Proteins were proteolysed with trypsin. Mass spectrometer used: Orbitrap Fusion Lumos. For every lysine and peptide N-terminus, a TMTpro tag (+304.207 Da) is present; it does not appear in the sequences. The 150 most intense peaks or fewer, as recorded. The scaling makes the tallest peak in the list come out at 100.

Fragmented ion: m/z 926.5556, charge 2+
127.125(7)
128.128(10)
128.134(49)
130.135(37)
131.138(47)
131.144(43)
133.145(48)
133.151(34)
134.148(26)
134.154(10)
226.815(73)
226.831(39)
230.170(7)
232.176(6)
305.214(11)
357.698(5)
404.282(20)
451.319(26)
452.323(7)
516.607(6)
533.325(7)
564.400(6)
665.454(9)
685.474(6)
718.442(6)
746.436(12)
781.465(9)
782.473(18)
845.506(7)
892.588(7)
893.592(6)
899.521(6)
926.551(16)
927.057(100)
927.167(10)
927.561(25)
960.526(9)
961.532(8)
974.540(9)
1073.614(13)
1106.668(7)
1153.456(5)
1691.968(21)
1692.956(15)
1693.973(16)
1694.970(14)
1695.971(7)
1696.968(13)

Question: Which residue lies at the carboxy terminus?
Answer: That is lysine (K).

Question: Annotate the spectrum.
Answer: y1 = 451.319, y2 = 564.400, y3 = 665.454, y5 = 892.588, y7 = 1106.668, b1 = 404.282, b2 = 533.325, b5 = 746.436, b6 = 845.506, b7 = 960.526, b8 = 1073.614, a5 = 718.442, prec²⁺ = 926.551, tag ion = 305.214, reporter ion = 127.125, reporter ion = 128.128, reporter ion = 128.134, reporter ion = 130.135, reporter ion = 131.138, reporter ion = 131.144, reporter ion = 133.145, reporter ion = 133.151, reporter ion = 134.148, reporter ion = 134.154, y1 isotope = 452.323, y5 isotope = 893.592, b7 isotope = 961.532

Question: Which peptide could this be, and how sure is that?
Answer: VEGGVVDLNTLK, almost certain, 99%